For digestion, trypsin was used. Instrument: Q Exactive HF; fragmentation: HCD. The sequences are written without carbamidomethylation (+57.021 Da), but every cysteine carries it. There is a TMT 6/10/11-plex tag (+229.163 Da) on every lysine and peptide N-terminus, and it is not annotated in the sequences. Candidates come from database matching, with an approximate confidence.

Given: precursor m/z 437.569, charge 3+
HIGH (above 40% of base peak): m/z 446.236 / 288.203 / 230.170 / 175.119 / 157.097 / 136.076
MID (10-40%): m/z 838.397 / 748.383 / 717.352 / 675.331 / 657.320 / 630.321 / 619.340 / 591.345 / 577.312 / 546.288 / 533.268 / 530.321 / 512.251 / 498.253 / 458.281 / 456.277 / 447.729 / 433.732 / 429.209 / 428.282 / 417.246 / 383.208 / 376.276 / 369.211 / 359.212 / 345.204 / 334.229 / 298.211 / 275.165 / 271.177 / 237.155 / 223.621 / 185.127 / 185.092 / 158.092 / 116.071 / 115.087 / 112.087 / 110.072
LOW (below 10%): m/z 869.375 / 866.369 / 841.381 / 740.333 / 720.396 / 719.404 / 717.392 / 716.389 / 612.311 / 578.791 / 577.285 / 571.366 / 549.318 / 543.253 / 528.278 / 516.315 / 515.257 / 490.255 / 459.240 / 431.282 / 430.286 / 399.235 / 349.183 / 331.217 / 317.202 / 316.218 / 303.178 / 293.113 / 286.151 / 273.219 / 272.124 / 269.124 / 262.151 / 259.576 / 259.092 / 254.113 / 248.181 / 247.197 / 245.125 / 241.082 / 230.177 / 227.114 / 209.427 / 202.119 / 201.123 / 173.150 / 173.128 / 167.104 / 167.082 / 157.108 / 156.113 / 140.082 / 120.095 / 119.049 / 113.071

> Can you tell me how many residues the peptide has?
8 residues.

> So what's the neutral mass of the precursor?
Result 1309.685 Da; calc: (m/z − 1.00728) × 3.

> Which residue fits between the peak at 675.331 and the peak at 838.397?
Delta = 163.066; match: tyrosine (Y) (residue mass 163.063).

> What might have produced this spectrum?
SRYEEELR
Confidence in the match: 99%

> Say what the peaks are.
175.119,y_1
288.203,y_2
417.246,y_3
546.288,y_4
675.331,y_5
838.397,y_6
317.202,b_1
237.155,b_2++
383.208,b_4++
447.729,b_5++
512.251,b_6++
157.108,y_1-H2O
158.092,y_1-NH3
271.177,y_2-NH3
399.235,y_3-H2O
528.278,y_4-H2O
657.320,y_5-H2O
456.277,b_2-NH3
619.340,b_3-NH3
748.383,b_4-NH3
112.087,imm. R-NH3
136.076,imm. Y
230.170,intact tag

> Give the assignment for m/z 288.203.
The signal at m/z 288.203 is annotated y_2: the last 2 residues (LR), charge 1+.